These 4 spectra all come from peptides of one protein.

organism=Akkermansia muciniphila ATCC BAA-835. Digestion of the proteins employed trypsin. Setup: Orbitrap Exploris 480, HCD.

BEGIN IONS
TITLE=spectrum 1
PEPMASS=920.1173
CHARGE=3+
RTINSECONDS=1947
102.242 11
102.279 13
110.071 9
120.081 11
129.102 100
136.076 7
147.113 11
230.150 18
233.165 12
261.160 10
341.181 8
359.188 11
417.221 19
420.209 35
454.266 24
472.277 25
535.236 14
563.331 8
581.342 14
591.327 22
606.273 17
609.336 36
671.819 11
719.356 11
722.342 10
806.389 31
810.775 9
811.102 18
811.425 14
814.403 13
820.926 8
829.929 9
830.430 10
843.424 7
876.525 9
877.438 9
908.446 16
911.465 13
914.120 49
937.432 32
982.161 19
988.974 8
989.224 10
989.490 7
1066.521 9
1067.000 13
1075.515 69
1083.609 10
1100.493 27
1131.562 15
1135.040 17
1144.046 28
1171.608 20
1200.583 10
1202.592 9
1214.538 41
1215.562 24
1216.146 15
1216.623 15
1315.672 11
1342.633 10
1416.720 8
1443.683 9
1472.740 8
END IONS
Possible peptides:
1. ETKIHPFYDALTKNYMSLADGSEK	99%
Annotation: 147.113 y1, 420.209 y4, 535.236 y5, 606.273 y6, 719.356 y7, 806.389 y8, 937.432 y9, 1100.493 y10, 1214.538 y11, 1342.633 y12, 671.819 y12++, 1443.683 y13, 722.342 y13++, 814.403 y15++, 1075.515 y19++, 1144.046 y20++, 1200.583 y21++, 843.424 y22+++, 359.188 b3, 472.277 b4, 609.336 b5, 1202.592 b10, 1315.672 b11, 1416.720 b12, 829.929 b14++, 911.465 b15++, 129.102 y1-H2O, 1067.000 y19-NH3++, 1135.040 y20-H2O++, 341.181 b3-H2O, 454.266 b4-H2O, 591.327 b5-H2O, 820.926 b14-H2O++, 581.342 a5, 914.120 prec-H2O+++, 230.150 int. TK, 110.071 H immonium, 120.081 F immonium, 136.076 Y immonium, 830.430 b14++ iso1

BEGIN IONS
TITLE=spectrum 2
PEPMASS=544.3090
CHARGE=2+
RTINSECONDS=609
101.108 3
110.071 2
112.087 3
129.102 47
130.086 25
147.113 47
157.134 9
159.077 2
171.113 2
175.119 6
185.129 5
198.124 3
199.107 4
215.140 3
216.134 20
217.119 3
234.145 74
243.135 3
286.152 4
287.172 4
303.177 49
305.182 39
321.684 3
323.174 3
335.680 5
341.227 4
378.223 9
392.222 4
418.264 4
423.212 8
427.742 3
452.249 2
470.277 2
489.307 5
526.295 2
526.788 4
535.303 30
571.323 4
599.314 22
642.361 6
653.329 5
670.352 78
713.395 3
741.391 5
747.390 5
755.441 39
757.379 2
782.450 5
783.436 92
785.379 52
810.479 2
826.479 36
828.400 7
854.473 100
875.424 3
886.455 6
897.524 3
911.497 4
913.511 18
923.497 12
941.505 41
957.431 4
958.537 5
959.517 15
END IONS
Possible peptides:
1. ALREEAIASK	99%
Annotation: 147.113 y1, 234.145 y2, 305.182 y3, 418.264 y4, 489.307 y5, 747.390 y7, 452.249 y8++, 185.129 b2, 341.227 b3, 470.277 b4, 599.314 b5, 670.352 b6, 335.680 b6++, 783.436 b7, 392.222 b7++, 854.473 b8, 427.742 b8++, 941.505 b9, 129.102 y1-H2O, 130.086 y1-NH3, 216.134 y2-H2O, 217.119 y2-NH3, 287.172 y3-H2O, 886.455 y8-NH3, 653.329 b6-NH3, 923.497 b9-H2O, 157.134 a2, 571.323 a5, 642.361 a6, 755.441 a7, 826.479 a8, 913.511 a9, 535.303 prec-H2O++, 159.077 int. AS, 286.152 int. RE, 101.108 K immonium, 112.087 R-NH3 immonium

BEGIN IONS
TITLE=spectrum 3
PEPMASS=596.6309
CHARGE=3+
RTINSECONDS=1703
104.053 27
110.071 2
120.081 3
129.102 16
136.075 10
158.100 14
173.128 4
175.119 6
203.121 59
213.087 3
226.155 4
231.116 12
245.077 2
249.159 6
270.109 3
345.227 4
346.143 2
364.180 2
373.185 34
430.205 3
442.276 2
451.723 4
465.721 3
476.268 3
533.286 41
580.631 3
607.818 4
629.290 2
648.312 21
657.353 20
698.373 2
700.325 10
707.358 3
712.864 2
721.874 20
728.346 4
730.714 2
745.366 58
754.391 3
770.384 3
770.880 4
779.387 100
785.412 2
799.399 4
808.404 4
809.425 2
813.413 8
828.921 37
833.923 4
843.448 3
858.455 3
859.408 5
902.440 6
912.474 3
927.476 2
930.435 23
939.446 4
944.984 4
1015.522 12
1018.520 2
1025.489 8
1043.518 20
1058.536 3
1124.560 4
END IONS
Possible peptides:
1. MVDEVREALPDGMGIR	99%
Annotation: 175.119 y1, 345.227 y3, 476.268 y4, 533.286 y5, 648.312 y6, 745.366 y7, 373.185 y7++, 858.455 y8, 1058.536 y10, 607.818 y11++, 657.353 y12++, 721.874 y13++, 779.387 y14++, 828.921 y15++, 231.116 b2, 346.143 b3, 430.205 b7++, 930.435 b8, 465.721 b8++, 1043.518 b9, 728.346 y7-NH3, 364.180 y7-H2O++, 712.864 y13-H2O++, 770.384 y14-H2O++, 770.880 y14-NH3++, 203.121 a2, 902.440 a8, 1015.522 a9, 213.087 int. PD, 245.077 int. DE, 270.109 int. PDG, 104.053 M immonium

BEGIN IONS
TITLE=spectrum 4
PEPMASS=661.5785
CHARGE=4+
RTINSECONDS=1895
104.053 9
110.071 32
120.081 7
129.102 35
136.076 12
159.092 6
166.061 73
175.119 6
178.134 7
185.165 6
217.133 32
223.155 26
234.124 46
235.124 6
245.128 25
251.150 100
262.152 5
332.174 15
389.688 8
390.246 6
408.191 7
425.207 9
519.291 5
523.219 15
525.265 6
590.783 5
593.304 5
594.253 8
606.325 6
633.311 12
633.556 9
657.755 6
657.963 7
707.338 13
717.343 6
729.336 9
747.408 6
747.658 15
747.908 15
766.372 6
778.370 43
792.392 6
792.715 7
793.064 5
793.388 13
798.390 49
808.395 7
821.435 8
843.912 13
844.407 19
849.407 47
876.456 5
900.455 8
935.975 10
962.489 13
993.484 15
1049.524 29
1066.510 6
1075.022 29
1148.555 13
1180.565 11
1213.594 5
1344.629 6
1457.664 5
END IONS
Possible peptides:
1. IHPFYDALTKNYMSLADGSEKSR	99%
Annotation: 175.119 y1, 262.152 y2, 390.246 y3, 519.291 y4, 606.325 y5, 332.174 y6++, 778.370 y7, 389.688 y7++, 849.407 y8, 425.207 y8++, 962.489 y9, 1049.524 y10, 525.265 y10++, 1180.565 y11, 590.783 y11++, 1457.664 y13, 729.336 y13++, 793.388 y14++, 843.912 y15++, 900.455 y16++, 935.975 y17++, 993.484 y18++, 1075.022 y19++, 1148.555 y20++, 798.390 y21+++, 633.311 y22++++, 251.150 b2, 844.407 b7, 245.128 y2-NH3, 1066.510 y19-NH3++, 223.155 a2, 408.191 int. PFY, 523.219 int. PFYD, 594.253 int. PFYDA, 707.338 int. PFYDAL, 104.053 M immonium, 110.071 H immonium, 120.081 F immonium, 136.076 Y immonium, 633.556 y22++++ iso1

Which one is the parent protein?
Uncharacterized protein (Amuc_2112, B2UPP3).

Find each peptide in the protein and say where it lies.
ALREEAIASK (248-257), MVDEVREALPDGMGIR (733-748), ETKIHPFYDALTKNYMSLADGSEK (911-934), IHPFYDALTKNYMSLADGSEKSR (914-936).

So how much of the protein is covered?
52 of 969 amino acid residues (5%).